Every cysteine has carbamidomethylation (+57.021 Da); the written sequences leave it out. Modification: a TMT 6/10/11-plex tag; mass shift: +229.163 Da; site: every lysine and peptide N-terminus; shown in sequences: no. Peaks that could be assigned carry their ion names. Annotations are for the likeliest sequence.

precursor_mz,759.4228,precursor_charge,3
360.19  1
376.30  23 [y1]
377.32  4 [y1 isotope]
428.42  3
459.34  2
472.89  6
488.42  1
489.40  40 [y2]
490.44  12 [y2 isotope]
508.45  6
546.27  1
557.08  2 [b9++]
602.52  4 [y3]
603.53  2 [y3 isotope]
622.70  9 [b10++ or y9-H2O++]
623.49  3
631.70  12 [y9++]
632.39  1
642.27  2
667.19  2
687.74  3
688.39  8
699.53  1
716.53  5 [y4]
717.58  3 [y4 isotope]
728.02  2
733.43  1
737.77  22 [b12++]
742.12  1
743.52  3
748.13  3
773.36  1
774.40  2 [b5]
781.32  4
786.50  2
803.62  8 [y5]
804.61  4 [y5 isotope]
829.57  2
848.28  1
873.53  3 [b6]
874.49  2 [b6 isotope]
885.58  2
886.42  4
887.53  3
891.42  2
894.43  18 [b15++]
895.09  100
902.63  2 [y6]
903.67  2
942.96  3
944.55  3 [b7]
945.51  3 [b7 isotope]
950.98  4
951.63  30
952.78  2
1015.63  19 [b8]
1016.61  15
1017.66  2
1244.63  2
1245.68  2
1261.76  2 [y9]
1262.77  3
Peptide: QQNSSVAAPMMVSNILK
Probability: 99%
Elemental formula: C92[13C]8H172N24[15N]2O29S2 | Intensity explained: 46% | Bonds covered: 11 of 16 | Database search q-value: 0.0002 | From protein: Mediator of RNA polymerase II transcription subunit 14 (MED14, O60244) | Protein positions: 1404-1420 | Taxon: Homo sapiens | Neutral mass: 2275.247 Da

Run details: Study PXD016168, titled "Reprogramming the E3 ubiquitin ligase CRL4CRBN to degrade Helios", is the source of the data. Taxon: Homo sapiens. Conditions of this sample: run type: fraction series; strain: Jurkat; material: cells; health: T-cell acute lymphoblastic leukemia cell line; time: 4 hours; tmt channels: vehicle (DMSO) x3, ALV1 1 µM, ALV2 1 µM; fraction: 24. Digestion: trypsin. Precursors were fragmented using CID; instrument: Orbitrap Fusion Lumos. Fragment masses are of low resolution, good to about 0.5 m/z.